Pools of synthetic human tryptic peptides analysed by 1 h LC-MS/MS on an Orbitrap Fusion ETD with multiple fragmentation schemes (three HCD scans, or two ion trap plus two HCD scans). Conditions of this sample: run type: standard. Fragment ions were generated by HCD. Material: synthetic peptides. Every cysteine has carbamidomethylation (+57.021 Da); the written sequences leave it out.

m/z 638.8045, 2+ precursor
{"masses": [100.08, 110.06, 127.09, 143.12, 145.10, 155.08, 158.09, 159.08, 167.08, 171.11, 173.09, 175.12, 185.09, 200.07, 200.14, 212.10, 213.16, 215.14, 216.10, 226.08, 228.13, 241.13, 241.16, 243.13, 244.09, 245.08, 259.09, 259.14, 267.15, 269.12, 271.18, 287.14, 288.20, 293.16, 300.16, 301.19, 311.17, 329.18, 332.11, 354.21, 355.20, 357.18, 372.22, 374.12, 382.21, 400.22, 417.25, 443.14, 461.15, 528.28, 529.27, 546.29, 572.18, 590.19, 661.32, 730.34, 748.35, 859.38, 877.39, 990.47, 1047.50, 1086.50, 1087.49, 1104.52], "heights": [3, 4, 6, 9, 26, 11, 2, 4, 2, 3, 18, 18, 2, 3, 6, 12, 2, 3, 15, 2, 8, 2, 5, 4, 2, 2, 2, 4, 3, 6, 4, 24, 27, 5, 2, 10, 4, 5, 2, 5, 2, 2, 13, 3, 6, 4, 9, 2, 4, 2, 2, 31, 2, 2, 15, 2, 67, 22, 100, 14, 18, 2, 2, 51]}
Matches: {"ATGGIESDEEIR": "very high"}
PTMs: none
Mass error: +0.1 ppm
Explained intensity: 88%
Measured neutral mass: 1275.594 Da
Order not fixed by the main ion series: A1-T2
Peak assignments: 143.12 (internal GI-CO); 145.10 (a2); 155.08 (b2-H2O); 158.09 (y1-NH3); 159.08 (internal TG); 171.11 (internal GI); 173.09 (b2); 175.12 (y1); 212.10 (b3-H2O); 215.14 (internal IE-CO); 216.10 (internal TGG); 228.13 (internal GGI); 243.13 (internal IE); 245.08 (internal DE); 259.09 (internal EE); 259.14 (a4); 269.12 (b4-H2O); 271.18 (y2-NH3); 287.14 (b4); 288.20 (y2); 300.16 (internal GIE); 329.18 (internal TGGI); 332.11 (internal ESD); 357.18 (internal GGIE); 372.22 (a5); 374.12 (internal DEE); 382.21 (b5-H2O); 400.22 (b5); 417.25 (y3); 461.15 (internal ESDE); 528.28 (y4-H2O); 546.29 (y4); 661.32 (y5); 730.34 (y6-H2O); 748.35 (y6); 859.38 (y7-H2O); 877.39 (y7); 990.47 (y8); 1047.50 (y9); 1086.50 (y10-H2O); 1087.49 (y10-NH3); 1104.52 (y10)